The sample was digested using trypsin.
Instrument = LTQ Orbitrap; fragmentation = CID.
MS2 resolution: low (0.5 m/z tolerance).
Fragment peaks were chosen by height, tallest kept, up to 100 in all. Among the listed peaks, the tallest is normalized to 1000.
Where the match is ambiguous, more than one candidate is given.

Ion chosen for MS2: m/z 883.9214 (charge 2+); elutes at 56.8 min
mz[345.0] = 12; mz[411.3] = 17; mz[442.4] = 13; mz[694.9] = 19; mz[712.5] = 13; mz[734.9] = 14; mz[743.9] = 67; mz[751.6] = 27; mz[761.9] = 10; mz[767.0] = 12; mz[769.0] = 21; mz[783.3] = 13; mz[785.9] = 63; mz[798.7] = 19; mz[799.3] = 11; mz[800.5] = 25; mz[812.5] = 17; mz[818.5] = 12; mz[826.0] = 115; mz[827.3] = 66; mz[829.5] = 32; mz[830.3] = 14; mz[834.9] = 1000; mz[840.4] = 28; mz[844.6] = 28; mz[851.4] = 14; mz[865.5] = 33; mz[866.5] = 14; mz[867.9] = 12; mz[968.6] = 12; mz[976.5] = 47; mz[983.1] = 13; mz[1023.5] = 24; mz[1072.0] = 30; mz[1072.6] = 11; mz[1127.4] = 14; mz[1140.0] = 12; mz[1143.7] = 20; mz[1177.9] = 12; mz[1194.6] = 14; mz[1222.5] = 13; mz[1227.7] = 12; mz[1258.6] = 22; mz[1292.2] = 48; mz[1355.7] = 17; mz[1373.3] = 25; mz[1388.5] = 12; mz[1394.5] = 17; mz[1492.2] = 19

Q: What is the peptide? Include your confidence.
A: S[+79.9663]ILDDS[+79.9663]FKLLSLKQ (99%)

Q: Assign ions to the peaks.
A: 411.3 is b4-H3PO4, 743.9 is y12++, 751.6 is y13-H3PO4++, 800.5 is y13++, 829.5 is y7, 834.9 is prec-H3PO4++, 840.4 is b7-H3PO4, 976.5 is y8, 1194.6 is b10-H3PO4, 1258.6 is y10